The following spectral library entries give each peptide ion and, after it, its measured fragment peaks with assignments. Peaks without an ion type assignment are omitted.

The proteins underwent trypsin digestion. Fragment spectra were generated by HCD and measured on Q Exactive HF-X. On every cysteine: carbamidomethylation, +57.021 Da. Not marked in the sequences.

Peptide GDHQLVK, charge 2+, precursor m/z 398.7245
picco 129.104 int. 100 y1-H2O
picco 130.088 int. 97 y1-NH3
picco 147.115 int. 94 y1
picco 551.266 int. 24 b5
picco 312.699 int. 19 y5++
picco 110.073 int. 13 imm. H
picco 246.184 int. 7 y2
picco 310.117 int. 7 b3
Probability correct: 95%

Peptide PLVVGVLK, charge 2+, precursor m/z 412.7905
picco 183.152 int. 100 a2
picco 614.432 int. 90 y6
picco 211.147 int. 61 b2
picco 147.115 int. 45 y1
picco 727.516 int. 45 y7
picco 129.104 int. 37 y1-H2O
picco 515.362 int. 35 y5
picco 260.200 int. 30 y2
picco 130.088 int. 28 y1-NH3
picco 416.291 int. 20 y4
picco 310.217 int. 18 b3
picco 466.308 int. 15 b5
picco 341.258 int. 6 y3-H2O
Probability correct: 99%

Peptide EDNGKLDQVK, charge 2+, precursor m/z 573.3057
picco 564.297 int. 100 precursor-H2O++
picco 129.104 int. 57 y1-H2O
picco 147.115 int. 55 y1
picco 602.360 int. 41 y5
picco 451.265 int. 34 y8++
picco 130.088 int. 23 y1-NH3
picco 489.274 int. 21 y4
picco 787.478 int. 18 y7
picco 246.184 int. 15 y2
picco 227.069 int. 13 b2-H2O
picco 508.780 int. 12 y9++
picco 357.221 int. 12 y3-NH3
picco 754.342 int. 11 b7-H2O
picco 900.414 int. 10 b8
picco 999.488 int. 10 b9
picco 245.080 int. 9 b2
picco 374.245 int. 9 y3
picco 394.243 int. 9 y7++
picco 356.234 int. 8 y3-H2O
picco 102.057 int. 8 a1
picco 186.127 int. 8 int GK
picco 772.362 int. 7 b7
picco 639.321 int. 7 b6-H2O
picco 730.454 int. 7 y6
picco 442.753 int. 6 y8-NH3++
picco 341.113 int. 6 b3-H2O
picco 101.073 int. 6 imm. Q
picco 217.084 int. 6 a2
picco 500.267 int. 6 y9-NH3++
picco 882.409 int. 6 b8-H2O
Probability correct: 90%